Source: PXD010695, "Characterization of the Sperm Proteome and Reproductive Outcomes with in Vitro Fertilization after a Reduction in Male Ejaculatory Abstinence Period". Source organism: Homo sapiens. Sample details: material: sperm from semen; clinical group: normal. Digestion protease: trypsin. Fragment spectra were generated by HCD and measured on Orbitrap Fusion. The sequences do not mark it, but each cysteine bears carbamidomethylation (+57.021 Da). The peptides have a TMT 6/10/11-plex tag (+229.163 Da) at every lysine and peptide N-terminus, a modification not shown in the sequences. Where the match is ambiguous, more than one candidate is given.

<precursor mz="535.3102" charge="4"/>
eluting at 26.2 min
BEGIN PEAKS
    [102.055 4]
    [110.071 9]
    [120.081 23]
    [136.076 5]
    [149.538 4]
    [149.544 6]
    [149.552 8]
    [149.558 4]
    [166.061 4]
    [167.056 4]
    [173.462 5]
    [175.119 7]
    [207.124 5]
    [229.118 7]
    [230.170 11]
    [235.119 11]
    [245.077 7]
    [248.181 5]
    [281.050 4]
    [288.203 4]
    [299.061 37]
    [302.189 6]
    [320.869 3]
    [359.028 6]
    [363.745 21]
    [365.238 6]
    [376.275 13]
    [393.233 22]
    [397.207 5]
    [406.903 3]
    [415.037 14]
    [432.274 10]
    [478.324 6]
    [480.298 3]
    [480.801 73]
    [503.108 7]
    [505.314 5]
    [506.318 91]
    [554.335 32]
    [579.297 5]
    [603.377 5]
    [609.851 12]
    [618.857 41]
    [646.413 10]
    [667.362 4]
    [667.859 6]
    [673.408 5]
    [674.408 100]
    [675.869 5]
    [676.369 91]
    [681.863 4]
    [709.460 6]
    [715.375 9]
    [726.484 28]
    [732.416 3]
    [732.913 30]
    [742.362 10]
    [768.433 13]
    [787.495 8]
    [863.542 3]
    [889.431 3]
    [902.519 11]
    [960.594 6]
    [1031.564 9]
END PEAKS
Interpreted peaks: y1 +R 175.119, y4 +PPK 726.484, y4 2+ 363.745, y5 +H 863.542, y5 2+ 432.274, y6 +P 960.594, y6 2+ 480.801, y6 3+ 320.869, y7 2+ +F 554.335, y8 2+ +E 618.857, y9 2+ +D 676.369, y10 2+ +L 732.913, y11 2+ +A 768.433, b1 +Y 393.233, b2 +L 506.318, b4 +PA 674.408, b5 +L 787.495, b6 +D 902.519, b7 +E 1031.564, y4-NH3 709.460, y8-H2O 2+ 609.851, y9-H2O 2+ 667.362, y9-NH3 2+ 667.859, a1 365.238, a2 478.324, a4 646.413, int. PH-CO 207.124, int. LD 229.118, int. PH 235.119, int. DE 245.077, int. PALD 397.207, immonium E 102.055, immonium H 110.071, immonium F 120.081, immonium Y 136.076, whole tag 230.170
Assignment: YLPALDEFPHPPKR (prob. 0.99)
Modified residues: only the fixed ones; Theoretical neutral mass: 2137.2090 Da; Precursor mass error: +1.3 ppm; Protein: Gem-associated protein 4 (GEMIN4, P57678); Protein's organism: Homo sapiens